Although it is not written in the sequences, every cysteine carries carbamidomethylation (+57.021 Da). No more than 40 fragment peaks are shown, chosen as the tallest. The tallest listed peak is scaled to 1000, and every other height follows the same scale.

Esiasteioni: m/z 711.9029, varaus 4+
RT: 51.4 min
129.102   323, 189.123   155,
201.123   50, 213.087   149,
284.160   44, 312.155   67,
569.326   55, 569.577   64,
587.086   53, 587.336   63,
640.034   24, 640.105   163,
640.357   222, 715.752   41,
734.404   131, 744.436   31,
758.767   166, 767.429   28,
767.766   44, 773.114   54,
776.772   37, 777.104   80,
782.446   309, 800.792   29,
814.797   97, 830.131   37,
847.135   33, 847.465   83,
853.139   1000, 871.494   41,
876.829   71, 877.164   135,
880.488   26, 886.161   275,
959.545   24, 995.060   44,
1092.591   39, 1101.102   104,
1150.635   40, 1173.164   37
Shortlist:
  DLKPAPPLRRERKPAPPPQEAPDVVA: 90%
Modified residues: none
Formula: C127H210N38O36
Theoretical neutral mass: 2843.5770 Da
Matched intensity: 53%
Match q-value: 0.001
Order not shown by the fragments: D1-K3, P4-Q19, V25-A26
Ions assigned: y2 at 189.123 | y23 3+ at 830.131 | b19 3+ at 715.752 | b20 3+ at 758.767 | b21 2+ at 1173.164 | b21 3+ at 782.446 | b22 3+ at 814.797 | b23 3+ at 853.139 | b24 3+ at 886.161 | a2 at 201.123 | internal-PD at 213.087 | internal-PDV at 312.155

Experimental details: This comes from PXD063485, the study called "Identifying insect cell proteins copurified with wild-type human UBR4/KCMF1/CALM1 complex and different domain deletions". The biological source of the sample is Trichoplusia ni. Recorded for this sample: strain: High Five cells; material: purified recombinant human UBR4/KCMF1/CALM1 complex with copurified insect proteins; extract: HisTrap affinity and size-exclusion purification. The digesting enzyme was Asp-N. Instrument = Orbitrap Exploris 480; fragmentation = HCD.